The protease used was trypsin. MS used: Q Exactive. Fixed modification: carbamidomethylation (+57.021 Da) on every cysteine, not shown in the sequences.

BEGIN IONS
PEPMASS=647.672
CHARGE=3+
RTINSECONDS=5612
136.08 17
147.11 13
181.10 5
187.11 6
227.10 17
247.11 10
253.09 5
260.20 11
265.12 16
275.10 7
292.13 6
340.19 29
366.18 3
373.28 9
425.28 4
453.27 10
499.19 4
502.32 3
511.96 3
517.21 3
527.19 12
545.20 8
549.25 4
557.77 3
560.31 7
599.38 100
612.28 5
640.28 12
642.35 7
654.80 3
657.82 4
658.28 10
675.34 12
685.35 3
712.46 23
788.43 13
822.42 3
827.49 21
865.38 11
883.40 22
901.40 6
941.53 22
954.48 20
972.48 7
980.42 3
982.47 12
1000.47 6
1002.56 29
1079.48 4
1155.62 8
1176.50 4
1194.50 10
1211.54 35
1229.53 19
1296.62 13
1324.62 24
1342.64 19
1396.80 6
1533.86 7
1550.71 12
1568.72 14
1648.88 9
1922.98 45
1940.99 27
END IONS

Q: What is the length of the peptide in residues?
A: Residues: 16.

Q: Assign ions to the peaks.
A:
136.08: Y immonium
147.11: y1
227.10: internal PE
253.09: internal DH
260.20: y2
265.12: a2
275.10: b2-H2O
340.19: internal LPE
366.18: internal DHI
373.28: y3
453.27: internal LPEL
502.32: y4
511.96: y13+++
517.21: a4
527.19: b4-H2O
545.20: b4
549.25: b9-NH3++
557.77: b9++
599.38: y5
640.28: b5-H2O
658.28: b5
712.46: y6
827.49: y7
883.40: b7-H2O
901.40: b7
941.53: y8
972.48: a8
982.47: b8-H2O
1000.47: b8
1155.62: y10
1211.54: b10-H2O
1229.53: b10
1324.62: b11-H2O
1342.64: b11
1396.80: y12
1533.86: y13
1550.71: b13-H2O
1568.72: b13
1648.88: y14
1940.99: precursor

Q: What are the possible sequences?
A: EYDHIKDVNDLPELLK [very high, 99%]
Another precursor seems to contribute: YQTLLDSIQGR, 2+, precursor 647.35. Ions: b2 292.13, y5 560.31, y6 675.34, y7 788.43, y9 1002.56